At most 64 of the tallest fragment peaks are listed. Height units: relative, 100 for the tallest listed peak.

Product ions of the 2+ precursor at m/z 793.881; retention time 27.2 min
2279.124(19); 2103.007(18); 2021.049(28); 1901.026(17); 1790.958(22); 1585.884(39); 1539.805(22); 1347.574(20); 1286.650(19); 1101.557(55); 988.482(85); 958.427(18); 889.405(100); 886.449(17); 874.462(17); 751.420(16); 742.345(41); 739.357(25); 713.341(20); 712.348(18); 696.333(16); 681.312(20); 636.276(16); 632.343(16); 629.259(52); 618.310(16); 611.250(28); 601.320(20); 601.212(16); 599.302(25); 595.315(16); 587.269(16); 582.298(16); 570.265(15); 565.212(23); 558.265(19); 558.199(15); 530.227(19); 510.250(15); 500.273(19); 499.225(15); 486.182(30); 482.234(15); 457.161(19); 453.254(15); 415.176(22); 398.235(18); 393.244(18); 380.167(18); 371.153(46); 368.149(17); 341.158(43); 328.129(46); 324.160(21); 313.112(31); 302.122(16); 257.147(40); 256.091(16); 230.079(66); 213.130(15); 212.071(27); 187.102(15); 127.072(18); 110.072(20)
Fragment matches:
* 328.129 = y(3)
* 629.259 = y(6)
* 742.345 = y(7)
* 889.405 = y(8)
* 988.482 = y(9)
* 1101.557 = y(10)
* 1286.650 = y(12)
* 230.079 = b(2)
* 611.250 = y(6)-H2O
* 212.071 = b(2)-H2O
* 110.072 = imm. H
Shortlist:
- DNAGQLVFLATEGDH (confidence 0.99)
Calculated mass: 1585.7372 Da; Intensity explained: 33%; Cleavages seen: 8 of 14; Protein match: Palmitoyl-protein thioesterase 1 (PPT1, P50897); Residues: 275-289; Residues whose order the peaks leave open: D1-N2, G4-Q5, A10-E12, G13-H15

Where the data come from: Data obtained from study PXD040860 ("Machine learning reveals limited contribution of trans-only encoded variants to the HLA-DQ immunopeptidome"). The sample comes from Homo sapiens. The sample: run type: fraction series; strain: IHW09013; material: HLA-homozygous B lymphoblastoid cells; medium: RPMI with 15% fetal bovine serum and sodium pyruvate; extract: HLA-DQ-bound peptides (SPVL3 antibody affinity eluate); fraction: RP-HPLC fraction 23. Peptides analyzed as is, no protease digest. Acquisition was done on TripleTOF 5600.